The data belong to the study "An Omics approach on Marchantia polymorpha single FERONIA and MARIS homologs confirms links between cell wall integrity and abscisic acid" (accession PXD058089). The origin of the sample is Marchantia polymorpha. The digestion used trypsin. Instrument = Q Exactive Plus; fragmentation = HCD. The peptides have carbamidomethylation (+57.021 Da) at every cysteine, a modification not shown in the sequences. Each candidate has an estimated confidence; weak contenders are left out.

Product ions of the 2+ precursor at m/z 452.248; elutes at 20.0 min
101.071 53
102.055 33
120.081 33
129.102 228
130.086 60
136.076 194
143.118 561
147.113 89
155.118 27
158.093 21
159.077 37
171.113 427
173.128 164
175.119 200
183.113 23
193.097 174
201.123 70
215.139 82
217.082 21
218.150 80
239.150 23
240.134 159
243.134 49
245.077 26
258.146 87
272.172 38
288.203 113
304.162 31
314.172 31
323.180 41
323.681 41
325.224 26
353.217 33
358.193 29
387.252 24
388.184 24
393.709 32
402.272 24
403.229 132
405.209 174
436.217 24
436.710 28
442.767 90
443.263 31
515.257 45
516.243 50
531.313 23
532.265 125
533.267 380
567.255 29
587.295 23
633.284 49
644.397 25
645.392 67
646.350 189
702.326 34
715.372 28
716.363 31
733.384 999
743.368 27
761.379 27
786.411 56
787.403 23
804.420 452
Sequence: VASLQTER (99%)
Mods: none
Formula: C37H66N12O14
Calculated mass: 902.4821 Da
Bonds covered: 7 of 7
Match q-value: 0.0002
Precursor neutral mass: 902.481 Da
Residues the ladder does not order: none
Interpreted peaks:
101.071 53 imm(Q)
102.055 33 imm(E)
120.081 33 ?
129.102 228 ?
130.086 60 ?
136.076 194 ?
143.118 561 a2
147.113 89 ?
155.118 27 ?
158.093 21 y1-NH3
159.077 37 internal AS
171.113 427 b2
173.128 164 internal SL-CO
175.119 200 y1
183.113 23 internal SL-H2O
193.097 174 ?
201.123 70 internal SL
215.139 82 ?
217.082 21 ?
218.150 80 ?
239.150 23 ?
240.134 159 b3-H2O
243.134 49 ?
245.077 26 ?
258.146 87 b3
272.172 38 ?
288.203 113 ?
304.162 31 y2
314.172 31 ?
323.180 41 ?
323.681 41 y5^2+
325.224 26 ?
353.217 33 b4-H2O
358.193 29 y6-H2O^2+
387.252 24 ?
388.184 24 y3-NH3
393.709 32 y7-H2O^2+
402.272 24 ?
403.229 132 ?
405.209 174 y3
436.217 24 ?
436.710 28 ?
442.767 90 ?
443.263 31 ?
515.257 45 y4-H2O
516.243 50 y4-NH3
531.313 23 ?
532.265 125 ?
533.267 380 y4
567.255 29 ?
587.295 23 ?
633.284 49 ?
644.397 25 ?
645.392 67 ?
646.350 189 y5
702.326 34 ?
715.372 28 y6-H2O
716.363 31 y6-NH3
733.384 999 y6
743.368 27 ?
761.379 27 ?
786.411 56 y7-H2O
787.403 23 ?
804.420 452 y7